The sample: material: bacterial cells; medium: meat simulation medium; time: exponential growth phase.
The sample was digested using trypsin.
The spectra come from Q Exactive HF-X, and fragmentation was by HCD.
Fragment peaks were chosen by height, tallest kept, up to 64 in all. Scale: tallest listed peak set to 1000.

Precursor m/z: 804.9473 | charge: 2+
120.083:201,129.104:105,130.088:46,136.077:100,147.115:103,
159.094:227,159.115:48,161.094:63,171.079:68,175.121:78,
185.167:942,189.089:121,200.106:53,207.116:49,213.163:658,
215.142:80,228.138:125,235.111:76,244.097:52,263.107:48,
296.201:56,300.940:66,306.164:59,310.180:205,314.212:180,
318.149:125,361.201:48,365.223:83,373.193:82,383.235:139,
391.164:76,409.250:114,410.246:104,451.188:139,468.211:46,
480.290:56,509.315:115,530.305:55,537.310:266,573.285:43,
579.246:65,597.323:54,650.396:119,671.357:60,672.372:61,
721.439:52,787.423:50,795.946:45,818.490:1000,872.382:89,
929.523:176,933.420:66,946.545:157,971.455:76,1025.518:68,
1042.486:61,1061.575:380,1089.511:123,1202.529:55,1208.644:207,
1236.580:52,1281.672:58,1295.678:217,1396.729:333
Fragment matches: 818.49 [y8]; 185.17 [a2]; 213.16 [b2]; 1061.58 [y10]; 1396.73 [y13]; 537.31 [y5]; 1295.68 [y12]; 1208.64 [y11]; 310.18 [y2]; 120.08 [immonium F]; 314.21 [b3]; 929.52 [y9-NH3]; 946.55 [y9]; 451.19 [int TSFD]; 383.24 [b4-H2O]; 228.14 [int GAV]; 189.09 [int TS]; 650.40 [y6]; 509.32 [int PALGAV]; 409.25 [y3]; 129.10 [y1-H2O]; 410.25 [int QPAL]; 147.12 [y1]; 136.08 [immonium Y]; 215.14 [int IT]; 391.16 [int FDQ]; 235.11 [int SF]; 171.08 [int TS-H2O]; 161.09 [int TS-CO]; 480.29 [y4]; 296.20 [b3-H2O]; 530.31 [b5-H2O]; 721.44 [y7]; 244.10 [int DQ]; 207.12 [int SF-CO]; 263.11 [int FD]; 130.09 [y1-NH3]; 795.95 [precursor-H2O 2+]
Best match: VITSFDQPALGAVYK
Est. probability: 0.99
Modifications: none; Elemental formula: C75H117N17O22; Monoisotopic mass: 1607.8559 Da; Mass error: +15.0 ppm; Bond coverage: 13 of 14; Neutral mass: 1607.880 Da; Residues the ladder does not order: V1-I2
Probable co-eluting peptide: SVWFGVDM(+15.99)GPQVDR [z=2] - 175.12 [y1]; 373.19 [b3]; 671.36 [y6]; 933.42 [y8]; 1089.51 [y10]; 1236.58 [y11]